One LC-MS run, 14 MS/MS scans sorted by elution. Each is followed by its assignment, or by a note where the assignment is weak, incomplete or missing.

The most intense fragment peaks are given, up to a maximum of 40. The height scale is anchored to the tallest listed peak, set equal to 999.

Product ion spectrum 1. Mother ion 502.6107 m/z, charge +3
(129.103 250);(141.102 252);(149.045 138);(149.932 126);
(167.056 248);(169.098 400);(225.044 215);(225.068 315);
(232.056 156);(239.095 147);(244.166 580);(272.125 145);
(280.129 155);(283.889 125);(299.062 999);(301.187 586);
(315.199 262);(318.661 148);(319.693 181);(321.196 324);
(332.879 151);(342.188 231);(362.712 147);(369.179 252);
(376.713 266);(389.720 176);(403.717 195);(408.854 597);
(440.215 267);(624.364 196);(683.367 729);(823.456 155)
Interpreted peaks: y1-H2O at 129.103 | y2 at 244.166 | internal AAE at 272.125 | y3 at 315.199 | y7^2 at 342.188 | internal PAAE at 369.179 | b6^2 at 376.713 | b7-NH3^2 at 403.717 | internal PAAEA at 440.215 | b5 at 624.364 | y7 at 683.367 | b7 at 823.456
Ranking:
* GRK(cam)PQQAPAAEAPK: unlikely
* (cam)-GRKPQQAPAAEAPK: unlikely
Too few site-determining ions to place the modification firmly.
Precursor neutral mass: 1504.810 Da

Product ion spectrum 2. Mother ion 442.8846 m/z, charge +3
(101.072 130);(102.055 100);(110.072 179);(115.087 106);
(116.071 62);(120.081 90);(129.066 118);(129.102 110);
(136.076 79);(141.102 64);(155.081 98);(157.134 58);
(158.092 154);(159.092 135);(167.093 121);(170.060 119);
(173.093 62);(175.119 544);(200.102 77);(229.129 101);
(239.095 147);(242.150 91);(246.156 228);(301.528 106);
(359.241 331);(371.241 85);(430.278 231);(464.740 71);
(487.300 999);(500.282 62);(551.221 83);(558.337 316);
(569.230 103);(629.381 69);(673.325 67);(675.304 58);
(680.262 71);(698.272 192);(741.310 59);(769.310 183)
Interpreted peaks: internal AG-CO at 101.072 | imm(E) at 102.055 | imm(H) at 110.072 | internal AG at 129.066 | y1-NH3 at 158.092 | y1 at 175.119 | internal AAG at 200.102 | y2-NH3 at 229.129 | internal GAL at 242.150 | y2 at 246.156 | y3 at 359.241 | y4 at 430.278 | y5 at 487.300 | b5-H2O at 551.221 | y6 at 558.337 | b5 at 569.230 | b6-H2O at 680.262 | b6 at 698.272 | b7 at 769.310
Ranking:
* (cam)-TDHGTEAAGALAR: possible
* TDH(cam)GTEAAGALAR: unlikely
Too few site-determining ions to place the modification firmly.
Precursor neutral mass: 1325.632 Da

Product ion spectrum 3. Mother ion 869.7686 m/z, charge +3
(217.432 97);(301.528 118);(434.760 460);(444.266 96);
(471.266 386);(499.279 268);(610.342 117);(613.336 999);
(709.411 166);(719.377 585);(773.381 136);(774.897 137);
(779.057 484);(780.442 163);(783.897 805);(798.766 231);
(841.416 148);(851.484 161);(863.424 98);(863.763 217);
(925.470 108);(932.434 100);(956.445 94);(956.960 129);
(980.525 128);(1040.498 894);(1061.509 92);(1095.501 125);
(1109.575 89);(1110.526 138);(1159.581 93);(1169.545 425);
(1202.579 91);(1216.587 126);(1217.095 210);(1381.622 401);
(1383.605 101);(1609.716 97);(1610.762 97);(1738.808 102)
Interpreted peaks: y8^2 at 434.760 | y4 at 471.266 | y9^2 at 499.279 | y5-NH3 at 610.342 | y11^2 at 613.336 | y6-NH3 at 709.411 | y13^2 at 719.377 | y14-H2O^2 at 774.897 | y21^3 at 779.057 | y7-NH3 at 780.442 | y14^2 at 783.897 | y15^2 at 841.416 | y8-NH3 at 851.484 | prec-H2O^3 at 863.424 | prec-NH3^3 at 863.763 | b9 at 925.470 | y17^2 at 956.445 | y9-NH3 at 980.525 | b10 at 1040.498 | y19-NH3^2 at 1061.509 | y10-NH3 at 1109.575 | y21-NH3^2 at 1159.581 | b11 at 1169.545 | b23^2 at 1216.587 | b23^2 isotope at 1217.095 | b13 at 1381.622 | b15 at 1609.716
Ranking:
* AAEPVARTEDEPDVEEAAVRPAQR selected as M+1: probable
Modifications: none; Calculated mass: 2605.2732 Da; Matched intensity: 84%; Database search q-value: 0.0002; Precursor neutral mass: 2606.284 Da (M+1 peak)

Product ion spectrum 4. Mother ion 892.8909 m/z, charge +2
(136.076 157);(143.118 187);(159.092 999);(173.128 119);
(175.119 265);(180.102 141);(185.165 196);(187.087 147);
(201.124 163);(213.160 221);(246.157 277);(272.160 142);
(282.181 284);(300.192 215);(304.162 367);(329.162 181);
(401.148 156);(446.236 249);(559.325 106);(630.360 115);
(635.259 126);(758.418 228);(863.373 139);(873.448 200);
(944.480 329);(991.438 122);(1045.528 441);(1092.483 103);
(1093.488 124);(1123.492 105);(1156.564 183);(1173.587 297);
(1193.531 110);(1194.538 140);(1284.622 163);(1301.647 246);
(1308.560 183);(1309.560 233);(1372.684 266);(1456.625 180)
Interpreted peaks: imm(W) at 159.092 | y1 at 175.119 | y2 at 304.162 | b3 at 329.162 | y5 at 635.259 | y7 at 863.373 | y8 at 991.438 | y9 at 1092.483 | y9 isotope at 1093.488 | y10 at 1193.531 | y10 isotope at 1194.538 | y11 at 1308.560 | y11 isotope at 1309.560
Ranking:
* AAWFDTTQLDESDER selected as M+1: probable
Modifications: none; Calculated mass: 1782.7697 Da; Matched intensity: 36%; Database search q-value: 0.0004; Precursor neutral mass: 1783.767 Da (M+1 peak)

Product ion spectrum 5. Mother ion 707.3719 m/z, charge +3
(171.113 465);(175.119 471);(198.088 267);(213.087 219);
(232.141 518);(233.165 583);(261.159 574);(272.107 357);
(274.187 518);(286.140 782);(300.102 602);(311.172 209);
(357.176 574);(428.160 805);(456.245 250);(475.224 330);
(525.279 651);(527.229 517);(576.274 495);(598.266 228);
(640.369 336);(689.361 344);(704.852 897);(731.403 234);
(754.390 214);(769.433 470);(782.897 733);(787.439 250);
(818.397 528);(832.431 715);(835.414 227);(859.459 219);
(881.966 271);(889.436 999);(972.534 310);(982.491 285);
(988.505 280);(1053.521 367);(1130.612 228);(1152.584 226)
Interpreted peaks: y1 at 175.119 | b3 at 286.140 | b4 at 357.176 | b5 at 456.245 | y10^2 at 525.279 | y13^2 at 704.852 | y14^2 at 754.390 | y15^2 at 782.897 | y16^2 at 832.431 | y17^2 at 881.966
Ranking:
* ADVAVVGVPFDSGVSYRPGAR selected as M+1: probable
Modifications: none; Calculated mass: 2118.0858 Da; Matched intensity: 32%; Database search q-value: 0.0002; Precursor neutral mass: 2119.094 Da (M+1 peak)

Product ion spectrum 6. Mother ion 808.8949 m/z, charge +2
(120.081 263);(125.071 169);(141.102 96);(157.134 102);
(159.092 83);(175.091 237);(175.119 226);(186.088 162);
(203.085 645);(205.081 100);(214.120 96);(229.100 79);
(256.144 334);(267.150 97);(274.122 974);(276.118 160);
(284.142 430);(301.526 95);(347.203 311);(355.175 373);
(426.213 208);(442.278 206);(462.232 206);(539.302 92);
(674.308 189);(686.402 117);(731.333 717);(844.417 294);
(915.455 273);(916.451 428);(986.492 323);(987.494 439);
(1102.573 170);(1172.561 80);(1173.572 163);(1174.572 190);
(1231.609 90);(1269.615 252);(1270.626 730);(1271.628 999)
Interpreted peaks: imm(W) at 159.092 | a2 at 175.091 | y1 at 175.119 | b2 at 203.085 | internal AAA at 214.120 | internal PW-CO at 256.144 | b3 at 274.122 | internal PW at 284.142 | y3 at 347.203 | internal APW at 355.175 | internal AAPW at 426.213 | y4 at 462.232 | internal PWAAL at 539.302 | y6 at 674.308 | y7 at 731.333 | y8 at 844.417 | y9 at 915.455 | y9 isotope at 916.451 | y10 at 986.492 | y10 isotope at 987.494 | y11 at 1172.561 | y11 isotope at 1173.572 | y11 2nd isotope at 1174.572 | y12 at 1269.615 | y12 isotope at 1270.626 | y12 2nd isotope at 1271.628
Ranking:
* MAAAPWAALGPDDTAR selected as M+3: confident
Modifications: none; Calculated mass: 1612.7668 Da; Matched intensity: 83%; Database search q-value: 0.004; Precursor neutral mass: 1615.775 Da (M+3 peak)

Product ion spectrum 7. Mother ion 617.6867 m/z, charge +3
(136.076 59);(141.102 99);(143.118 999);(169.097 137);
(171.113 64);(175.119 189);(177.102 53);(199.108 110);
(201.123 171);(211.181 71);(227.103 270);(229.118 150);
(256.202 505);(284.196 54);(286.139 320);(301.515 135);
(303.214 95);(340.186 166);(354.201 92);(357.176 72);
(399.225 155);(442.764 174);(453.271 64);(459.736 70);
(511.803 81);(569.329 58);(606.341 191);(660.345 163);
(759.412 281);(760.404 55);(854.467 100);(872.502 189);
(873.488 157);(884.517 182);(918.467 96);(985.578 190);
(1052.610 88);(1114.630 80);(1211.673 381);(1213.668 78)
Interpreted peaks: internal AP-CO at 141.102 | a1 at 143.118 | internal AP at 169.097 | b1 at 171.113 | y1 at 175.119 | internal PE-CO at 199.108 | internal LD-CO at 201.123 | internal PE at 227.103 | internal LD at 229.118 | a2 at 256.202 | b2 at 284.196 | internal DLG at 286.139 | y2 at 303.214 | internal PEI at 340.186 | internal DLGA at 357.176 | b3 at 399.225 | internal PEII at 453.271 | b5 at 569.329 | y10^2 at 606.341 | y5 at 660.345 | y6 at 759.412 | y7 at 872.502 | y8 at 985.578 | y9 at 1114.630 | y10 at 1211.673
Ranking:
* (cam)-LLDLGAPEIIVNNEKR: probable
Modifications: carbamidomethylation on the N-terminus; Calculated mass: 1850.0262 Da; Matched intensity: 78%; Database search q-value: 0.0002; Precursor neutral mass: 1850.038 Da

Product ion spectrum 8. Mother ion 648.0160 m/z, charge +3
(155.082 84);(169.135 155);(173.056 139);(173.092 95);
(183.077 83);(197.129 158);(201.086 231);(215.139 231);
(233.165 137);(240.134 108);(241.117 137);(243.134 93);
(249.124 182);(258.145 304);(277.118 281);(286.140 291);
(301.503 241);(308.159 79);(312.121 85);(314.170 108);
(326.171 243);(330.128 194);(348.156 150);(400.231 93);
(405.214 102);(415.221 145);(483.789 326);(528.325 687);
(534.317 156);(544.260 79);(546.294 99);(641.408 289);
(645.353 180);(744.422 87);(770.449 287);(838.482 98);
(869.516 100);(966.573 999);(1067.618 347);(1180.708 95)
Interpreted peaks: b2 at 173.056 | internal EA-CO at 173.092 | internal EA-H2O at 183.077 | internal PV at 197.129 | internal EA at 201.086 | internal IT at 215.139 | internal EI at 243.134 | internal FE-CO at 249.124 | a3 at 258.145 | internal FE at 277.118 | b3 at 286.140 | internal PVE-H2O at 308.159 | internal EAE-H2O at 312.121 | internal AEI at 314.170 | internal PVE at 326.171 | internal EAE at 330.128 | internal FEA at 348.156 | internal AEIT at 415.221 | y8^2 at 483.789 | y4 at 528.325 | y9^2 at 534.317 | y5 at 641.408 | y6 at 770.449 | y7 at 869.516 | y8 at 966.573 | y9 at 1067.618 | y10 at 1180.708
Ranking:
* N(deam)GLFEAEITPVEIPQRK: probable
Modifications: deamidation on N1; Calculated mass: 1941.0207 Da; Matched intensity: 80%; Precursor neutral mass: 1941.026 Da

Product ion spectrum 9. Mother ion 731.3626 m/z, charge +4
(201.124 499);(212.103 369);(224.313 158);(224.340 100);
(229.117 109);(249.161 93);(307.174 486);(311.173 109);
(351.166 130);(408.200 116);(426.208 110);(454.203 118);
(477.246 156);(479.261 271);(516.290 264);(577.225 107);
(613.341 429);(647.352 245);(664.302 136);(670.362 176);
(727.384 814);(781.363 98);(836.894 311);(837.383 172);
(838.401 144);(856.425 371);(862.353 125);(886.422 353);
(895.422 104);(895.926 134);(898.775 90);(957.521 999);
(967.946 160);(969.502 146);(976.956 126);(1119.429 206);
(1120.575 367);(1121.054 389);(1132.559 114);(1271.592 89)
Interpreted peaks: a2 at 201.124 | internal GGP at 212.103 | b2 at 229.117 | y6^2 at 307.174 | y5 at 516.290 | y6 at 613.341 | b7-H2O at 664.302 | y7 at 670.362 | y8 at 727.384 | b15-H2O^2 at 836.894 | b15-NH3^2 at 837.383 | y9 at 856.425 | b16-H2O^2 at 886.422 | b16^2 at 895.422 | b16^2 isotope at 895.926 | b17-H2O^2 at 967.946 | y10 at 969.502 | b17^2 at 976.956
Ranking:
* EVASASHPDEDRPWLVYLEGGPGNAVR selected as M+1: probable
Modifications: none; Calculated mass: 2920.4104 Da; Matched intensity: 54%; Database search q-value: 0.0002; Precursor neutral mass: 2921.421 Da (M+1 peak)

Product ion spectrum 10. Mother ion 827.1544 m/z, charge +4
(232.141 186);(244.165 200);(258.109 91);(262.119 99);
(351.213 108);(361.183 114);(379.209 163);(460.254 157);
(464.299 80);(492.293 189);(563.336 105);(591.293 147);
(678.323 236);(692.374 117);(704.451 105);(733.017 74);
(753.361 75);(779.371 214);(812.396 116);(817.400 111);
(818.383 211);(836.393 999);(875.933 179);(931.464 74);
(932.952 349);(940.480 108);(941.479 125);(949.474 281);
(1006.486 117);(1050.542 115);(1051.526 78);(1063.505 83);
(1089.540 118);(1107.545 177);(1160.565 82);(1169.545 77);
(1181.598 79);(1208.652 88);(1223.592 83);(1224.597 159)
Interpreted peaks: y2 at 232.141 | internal AEG at 258.109 | internal NF at 262.119 | a4 at 351.213 | y3 at 361.183 | b4 at 379.209 | y4 at 460.254 | a5 at 464.299 | b5 at 492.293 | b6 at 563.336 | y5 at 591.293 | y6 at 678.323 | b7 at 692.374 | b21^3 at 733.017 | y7 at 779.371 | b16-H2O^2 at 817.400 | y8-H2O at 818.383 | y8 at 836.393 | b17^2 at 875.933 | y9-H2O at 931.464 | b18^2 at 932.952 | y9 at 949.474 | b19^2 at 1006.486 | b20^2 at 1063.505 | y11-H2O at 1089.540 | y11 at 1107.545 | y12-H2O at 1160.565 | b23-NH3^2 at 1169.545 | b12 at 1181.598
Ranking:
* LGAHLAEGTTVMHEGFVNFNAGTLGTSMVEGR selected as M+2: probable
Modifications: none; Calculated mass: 3302.5812 Da; Matched intensity: 80%; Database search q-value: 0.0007; Precursor neutral mass: 3304.588 Da (M+2 peak)

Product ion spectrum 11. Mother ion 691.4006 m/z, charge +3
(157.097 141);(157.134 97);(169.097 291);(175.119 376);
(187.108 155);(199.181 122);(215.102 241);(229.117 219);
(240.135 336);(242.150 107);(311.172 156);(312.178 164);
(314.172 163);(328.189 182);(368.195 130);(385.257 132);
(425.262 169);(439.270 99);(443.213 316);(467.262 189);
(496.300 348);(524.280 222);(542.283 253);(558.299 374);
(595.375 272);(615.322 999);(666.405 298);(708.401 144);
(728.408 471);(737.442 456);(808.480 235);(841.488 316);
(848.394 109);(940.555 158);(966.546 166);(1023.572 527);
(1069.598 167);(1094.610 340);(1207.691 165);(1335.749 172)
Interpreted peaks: b2 at 157.097 | y1 at 175.119 | internal PAA at 240.135 | internal GAL at 242.150 | internal PAAA at 311.172 | y2 at 312.178 | internal PAAAG at 368.195 | y3 at 425.262 | internal PAAAGV at 467.262 | y4 at 496.300 | y6 at 666.405 | y7 at 737.442 | y8 at 808.480 | y10 at 966.546 | y11 at 1023.572 | y12 at 1094.610 | y13 at 1207.691 | y15 at 1335.749
Ranking:
* VGIPAAAGVGALAGGTAAAVALHR selected as M+1: confident
Modifications: none; Calculated mass: 2070.1698 Da; Matched intensity: 45%; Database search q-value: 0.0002; Precursor neutral mass: 2071.180 Da (M+1 peak)

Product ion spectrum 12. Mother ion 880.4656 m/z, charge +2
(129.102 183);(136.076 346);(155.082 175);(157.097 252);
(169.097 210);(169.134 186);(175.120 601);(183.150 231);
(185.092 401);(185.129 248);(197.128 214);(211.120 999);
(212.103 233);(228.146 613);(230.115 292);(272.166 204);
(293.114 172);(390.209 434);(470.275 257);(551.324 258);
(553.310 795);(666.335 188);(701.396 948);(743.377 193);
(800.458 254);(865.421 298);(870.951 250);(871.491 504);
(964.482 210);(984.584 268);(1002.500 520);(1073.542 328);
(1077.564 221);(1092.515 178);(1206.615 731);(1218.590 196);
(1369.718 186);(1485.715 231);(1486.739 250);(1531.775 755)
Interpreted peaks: y1 at 175.120 | b2-NH3 at 211.120 | b2 at 228.146 | y4 at 390.209 | b5 at 553.310 | y8 at 865.421 | prec-H2O^2 at 870.951 | y9 at 964.482 | y10 at 1077.564 | y11 at 1206.615 | b12 at 1369.718 | y14 at 1531.775
Ranking:
* ARPIDELVAQFESGAR selected as M+1: probable
Modifications: none; Calculated mass: 1757.9060 Da; Matched intensity: 43%; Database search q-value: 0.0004; Precursor neutral mass: 1758.917 Da (M+1 peak)

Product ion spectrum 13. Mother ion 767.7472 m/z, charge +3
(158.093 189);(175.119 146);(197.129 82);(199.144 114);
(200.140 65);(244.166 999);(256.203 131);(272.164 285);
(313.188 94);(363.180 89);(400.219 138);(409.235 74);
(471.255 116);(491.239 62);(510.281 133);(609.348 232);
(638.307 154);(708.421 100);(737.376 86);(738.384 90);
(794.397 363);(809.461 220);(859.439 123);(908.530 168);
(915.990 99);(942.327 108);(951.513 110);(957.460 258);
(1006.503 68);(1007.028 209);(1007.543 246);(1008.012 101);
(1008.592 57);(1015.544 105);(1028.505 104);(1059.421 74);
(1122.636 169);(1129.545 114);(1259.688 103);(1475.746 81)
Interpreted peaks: y1-NH3 at 158.093 | y1 at 175.119 | internal VV at 199.144 | a2 at 244.166 | b2 at 272.164 | internal LQA at 313.188 | b3 at 400.219 | y3 at 409.235 | b4 at 471.255 | y4 at 510.281 | y5 at 609.348 | y6 at 708.421 | y13^2 at 738.384 | y14-NH3^2 at 794.397 | y7 at 809.461 | y15^2 at 859.439 | y8 at 908.530 | y16^2 at 915.990 | y17^2 at 951.513 | b18-NH3^2 at 1007.028 | b18^2 at 1015.544 | y10 at 1122.636 | y11 at 1259.688 | y13 at 1475.746
Ranking:
* (cam)-TLQALLESEHDVVTVVTHPR: likely
Precursor neutral mass: 2300.220 Da

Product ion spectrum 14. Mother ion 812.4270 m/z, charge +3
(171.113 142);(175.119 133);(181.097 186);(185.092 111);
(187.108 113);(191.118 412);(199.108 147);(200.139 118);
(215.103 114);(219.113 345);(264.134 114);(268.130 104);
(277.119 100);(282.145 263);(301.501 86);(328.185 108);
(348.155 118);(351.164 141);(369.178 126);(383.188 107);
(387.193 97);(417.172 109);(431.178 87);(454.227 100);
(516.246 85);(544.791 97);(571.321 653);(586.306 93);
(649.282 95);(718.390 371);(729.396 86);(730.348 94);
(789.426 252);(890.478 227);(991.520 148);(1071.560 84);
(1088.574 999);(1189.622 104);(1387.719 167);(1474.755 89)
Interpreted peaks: internal IG at 171.113 | y1 at 175.119 | y3^2 at 181.097 | internal SP at 185.092 | internal SV at 187.108 | a2 at 191.118 | internal PT at 199.108 | internal VD at 215.103 | b2 at 219.113 | internal FE at 277.119 | internal DVI at 328.185 | b3 at 348.155 | internal ESVD at 431.178 | b5-H2O at 516.246 | y10^2 at 544.791 | y5 at 571.321 | y11-H2O^2 at 586.306 | b6 at 649.282 | y6 at 718.390 | b7-H2O at 730.348 | y7 at 789.426 | y8 at 890.478 | y9 at 991.520 | y10 at 1088.574 | y11 at 1189.622 | y13 at 1387.719 | y14 at 1474.755
Ranking:
* AFESVDVIVSPTTPTTAFPIGER selected as M+1: confident
Modifications: none; Calculated mass: 2433.2428 Da; Matched intensity: 78%; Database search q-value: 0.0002; Precursor neutral mass: 2434.259 Da (M+1 peak)

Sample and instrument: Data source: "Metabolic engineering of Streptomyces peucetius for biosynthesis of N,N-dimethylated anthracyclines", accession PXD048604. The sample derives from Streptomyces peucetius subsp. caesius. The protease here was trypsin. Fragmentation by HCD; spectra measured on Q Exactive HF.